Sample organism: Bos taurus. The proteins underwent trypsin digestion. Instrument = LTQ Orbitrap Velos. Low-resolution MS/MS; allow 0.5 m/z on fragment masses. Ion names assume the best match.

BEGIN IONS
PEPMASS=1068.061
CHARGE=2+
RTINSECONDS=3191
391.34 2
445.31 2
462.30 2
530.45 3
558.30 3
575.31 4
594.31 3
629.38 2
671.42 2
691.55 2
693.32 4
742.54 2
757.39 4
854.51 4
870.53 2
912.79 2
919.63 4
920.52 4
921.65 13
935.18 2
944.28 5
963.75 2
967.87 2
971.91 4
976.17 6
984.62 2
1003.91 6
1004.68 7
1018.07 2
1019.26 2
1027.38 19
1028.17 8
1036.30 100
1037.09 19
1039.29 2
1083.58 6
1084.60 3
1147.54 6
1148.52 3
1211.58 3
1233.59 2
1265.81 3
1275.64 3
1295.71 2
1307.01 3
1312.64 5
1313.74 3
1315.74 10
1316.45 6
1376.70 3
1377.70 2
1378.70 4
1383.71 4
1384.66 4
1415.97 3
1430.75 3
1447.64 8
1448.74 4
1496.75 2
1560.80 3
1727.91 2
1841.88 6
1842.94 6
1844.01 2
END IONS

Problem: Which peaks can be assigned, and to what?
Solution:
- 594.31: y5
- 757.39: y6 +Y
- 870.53: y7 +L
- 984.62: y8 +N
- 1147.54: y9 +Y
- 1275.64: y10 +K
- 1376.70: y11 +T
- 1447.64: y12 +A
- 1560.80: y13 +I
- 919.63: y15^2+ +NY
- 976.17: y16^2+ +L
- 575.31: b5
- 1265.81: b11
- 1378.70: b12 +L
- 1841.88: b16
- 921.65: b16^2+
- 1430.75: y12-NH3
- 558.30: b5-NH3
- 671.42: b6-NH3
- 742.54: b7-NH3
- 1148.52: y9 isotope
- 1377.70: y11 isotope
- 1448.74: y12 isotope
- 1842.94: b16 isotope

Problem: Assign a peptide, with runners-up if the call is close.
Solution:
* AILNYIATKYNLYGKDM[+15.9949]K [0.99]

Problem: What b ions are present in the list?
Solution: b5, b11, b12 and b16.